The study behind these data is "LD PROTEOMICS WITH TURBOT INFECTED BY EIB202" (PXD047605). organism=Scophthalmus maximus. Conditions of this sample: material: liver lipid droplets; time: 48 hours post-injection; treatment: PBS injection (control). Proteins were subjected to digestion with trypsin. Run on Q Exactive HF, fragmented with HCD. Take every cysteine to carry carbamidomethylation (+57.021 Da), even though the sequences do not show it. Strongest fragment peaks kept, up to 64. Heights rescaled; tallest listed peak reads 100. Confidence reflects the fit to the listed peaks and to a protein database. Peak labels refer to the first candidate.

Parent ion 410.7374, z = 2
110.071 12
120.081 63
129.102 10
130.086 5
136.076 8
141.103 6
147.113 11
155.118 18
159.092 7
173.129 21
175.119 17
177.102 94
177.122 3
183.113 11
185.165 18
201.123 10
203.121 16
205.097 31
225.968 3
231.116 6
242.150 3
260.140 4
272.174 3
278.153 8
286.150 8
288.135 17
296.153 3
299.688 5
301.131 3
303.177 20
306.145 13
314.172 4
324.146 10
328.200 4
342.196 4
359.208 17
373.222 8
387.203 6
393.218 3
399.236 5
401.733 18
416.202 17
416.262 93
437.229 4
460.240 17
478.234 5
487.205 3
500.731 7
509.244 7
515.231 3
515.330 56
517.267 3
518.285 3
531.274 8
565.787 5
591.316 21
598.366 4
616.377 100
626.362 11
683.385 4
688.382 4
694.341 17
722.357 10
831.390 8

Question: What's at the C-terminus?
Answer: Arginine [R].

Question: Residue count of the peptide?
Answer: Length: 7 residues.

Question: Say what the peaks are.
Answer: {"175.119": "y1", "303.177": "y2", "416.262": "y3", "515.330": "y4", "616.377": "y5", "205.097": "b2", "306.145": "b3", "286.150": "y2-NH3", "399.236": "y3-NH3", "598.366": "y5-H2O", "299.688": "y5-H2O^2", "373.222": "y6-H2O^2", "288.135": "b3-H2O", "387.203": "b4-H2O", "177.102": "a2", "278.153": "a3", "401.733": "parent-H2O^2", "173.129": "TV-CO internal", "183.113": "TV-H2O internal", "201.123": "TV internal", "242.150": "IQ internal", "120.081": "imm F"}

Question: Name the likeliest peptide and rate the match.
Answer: GFTVIQR [secure, 99%]

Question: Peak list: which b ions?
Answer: b2 and b3.

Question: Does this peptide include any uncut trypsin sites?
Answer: None were missed.

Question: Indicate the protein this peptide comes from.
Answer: Fibrinogen C-terminal domain-containing protein (F2P81_010077, A0A6A4STC1), residues 274 to 280; number of other genes with the same peptide: 3.

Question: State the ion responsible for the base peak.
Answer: Assignment for m/z 616.377: y5, i.e. the last 5 residues (TVIQR), charge 1+.